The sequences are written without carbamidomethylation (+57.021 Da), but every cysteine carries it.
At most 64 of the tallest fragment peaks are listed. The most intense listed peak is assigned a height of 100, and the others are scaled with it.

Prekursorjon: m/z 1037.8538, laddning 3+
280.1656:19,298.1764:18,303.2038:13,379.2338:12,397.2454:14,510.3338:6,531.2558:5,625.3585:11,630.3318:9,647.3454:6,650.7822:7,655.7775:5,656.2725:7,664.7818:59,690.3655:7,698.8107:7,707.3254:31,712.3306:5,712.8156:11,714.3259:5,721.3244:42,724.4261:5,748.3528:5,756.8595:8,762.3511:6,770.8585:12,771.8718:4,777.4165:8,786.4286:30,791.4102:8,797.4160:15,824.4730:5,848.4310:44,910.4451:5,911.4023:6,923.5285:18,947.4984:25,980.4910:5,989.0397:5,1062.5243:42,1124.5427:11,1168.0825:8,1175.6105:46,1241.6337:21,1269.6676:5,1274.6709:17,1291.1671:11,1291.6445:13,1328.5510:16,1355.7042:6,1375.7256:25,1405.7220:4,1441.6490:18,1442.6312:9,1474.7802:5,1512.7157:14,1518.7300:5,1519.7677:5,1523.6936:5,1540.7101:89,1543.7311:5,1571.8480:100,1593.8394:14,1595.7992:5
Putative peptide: IGMTQVFNDEGNLVPVTVIDVGTCQVVGK, carrying a sodium ion in place of a proton (+21.982 Da) at an undetermined site 90%
Protein: Large ribosomal subunit protein uL3 (rplC, Q1D706); Location: 9-37; Organism: Myxococcus xanthus; Observed mass: 3110.540 Da
Annotation:
mz,ion
303.2038,y3
690.3655,y6
791.4102,y7
848.4310,y8
947.4984,y9
1062.5243,y10
1175.6105,y11
1274.6709,y12
1375.7256,y13
1474.7802,y14
1571.8480,y15
786.4286,y15^2
1168.0825,y22^2
1241.6337,y23^2
1291.1671,y24^2
1405.7220,y26^2
531.2558,b5
630.3318,b6
1328.5510,b12
1441.6490,b13
1540.7101,b14
777.4165,y15-H2O^2
1523.6936,b14-NH3
1512.7157,a14
280.1656,int(PVT-H2O)
298.1764,int(PVT)
397.2454,int(VPVT)
625.3585,int(PVTVID)

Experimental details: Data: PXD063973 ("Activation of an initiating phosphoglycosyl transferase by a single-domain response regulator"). This sample is of Myxococcus xanthus DK 1622 origin. Digestion was done with trypsin. These are HCD spectra acquired on Orbitrap Exploris 480.